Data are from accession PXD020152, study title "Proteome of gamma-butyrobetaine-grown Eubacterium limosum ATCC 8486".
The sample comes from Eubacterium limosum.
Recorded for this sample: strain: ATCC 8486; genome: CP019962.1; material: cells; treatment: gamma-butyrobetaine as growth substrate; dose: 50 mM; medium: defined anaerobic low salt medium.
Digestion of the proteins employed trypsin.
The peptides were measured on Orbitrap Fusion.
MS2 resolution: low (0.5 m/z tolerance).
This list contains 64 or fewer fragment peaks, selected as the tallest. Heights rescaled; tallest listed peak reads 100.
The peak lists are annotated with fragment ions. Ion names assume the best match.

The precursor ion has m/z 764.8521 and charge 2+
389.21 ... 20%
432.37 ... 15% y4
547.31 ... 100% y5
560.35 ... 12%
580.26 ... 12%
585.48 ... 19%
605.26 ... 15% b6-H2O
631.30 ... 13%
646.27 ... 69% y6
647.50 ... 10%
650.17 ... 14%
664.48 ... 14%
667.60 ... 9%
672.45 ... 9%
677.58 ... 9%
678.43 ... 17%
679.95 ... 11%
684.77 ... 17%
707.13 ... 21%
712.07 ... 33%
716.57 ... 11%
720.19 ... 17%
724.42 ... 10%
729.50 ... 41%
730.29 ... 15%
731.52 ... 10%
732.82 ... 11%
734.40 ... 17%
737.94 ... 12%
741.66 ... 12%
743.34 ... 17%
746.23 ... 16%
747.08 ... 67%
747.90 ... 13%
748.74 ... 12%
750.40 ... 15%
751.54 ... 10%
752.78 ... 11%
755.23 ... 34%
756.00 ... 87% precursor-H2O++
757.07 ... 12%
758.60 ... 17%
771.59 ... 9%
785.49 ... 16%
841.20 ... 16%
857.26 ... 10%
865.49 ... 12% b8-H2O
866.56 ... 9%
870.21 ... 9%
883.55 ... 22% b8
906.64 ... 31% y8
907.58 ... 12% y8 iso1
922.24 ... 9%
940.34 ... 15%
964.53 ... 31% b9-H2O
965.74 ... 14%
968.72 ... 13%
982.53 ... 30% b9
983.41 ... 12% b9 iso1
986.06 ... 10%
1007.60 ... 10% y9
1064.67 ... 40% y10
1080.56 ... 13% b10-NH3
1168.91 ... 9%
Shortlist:
#1 M(+15.99)TDTGTFIVN(+0.98)GAER, moderate, 80%
Measured neutral mass: 1527.690 Da